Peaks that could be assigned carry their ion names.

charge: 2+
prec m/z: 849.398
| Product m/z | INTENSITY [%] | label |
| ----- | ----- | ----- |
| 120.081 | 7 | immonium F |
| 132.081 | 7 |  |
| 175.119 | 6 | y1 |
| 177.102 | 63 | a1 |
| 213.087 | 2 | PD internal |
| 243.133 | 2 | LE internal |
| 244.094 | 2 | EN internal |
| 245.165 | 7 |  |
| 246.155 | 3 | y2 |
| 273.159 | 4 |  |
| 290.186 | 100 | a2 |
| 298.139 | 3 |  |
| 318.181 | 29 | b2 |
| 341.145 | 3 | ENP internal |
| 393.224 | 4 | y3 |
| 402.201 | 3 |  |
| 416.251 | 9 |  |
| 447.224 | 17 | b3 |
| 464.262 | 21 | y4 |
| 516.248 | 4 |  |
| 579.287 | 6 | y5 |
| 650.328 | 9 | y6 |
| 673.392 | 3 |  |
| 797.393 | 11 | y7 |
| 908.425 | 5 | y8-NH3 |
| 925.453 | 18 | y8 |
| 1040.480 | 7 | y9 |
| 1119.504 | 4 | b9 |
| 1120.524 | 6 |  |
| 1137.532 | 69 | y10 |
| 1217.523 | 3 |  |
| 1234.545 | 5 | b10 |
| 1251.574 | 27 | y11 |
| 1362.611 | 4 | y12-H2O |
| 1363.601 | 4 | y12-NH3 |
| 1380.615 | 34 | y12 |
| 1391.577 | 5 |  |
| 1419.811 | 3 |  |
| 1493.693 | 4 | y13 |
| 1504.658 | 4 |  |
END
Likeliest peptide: [Carbamidomethyl]-FLENPDQFADAFAR
Match confidence: more likely than not
Alternative assignments: nothing close

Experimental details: Biological source: Verticillium dahliae JR2. Sample details: strain: JR2; material: mycelium; medium: simulated xylem medium; time: 2 days; extract: GFP pull-down eluate. Peptides were produced with trypsin as the protease. MS instrument: Q Exactive HF. Note that fragments of known charge are reported as if singly charged.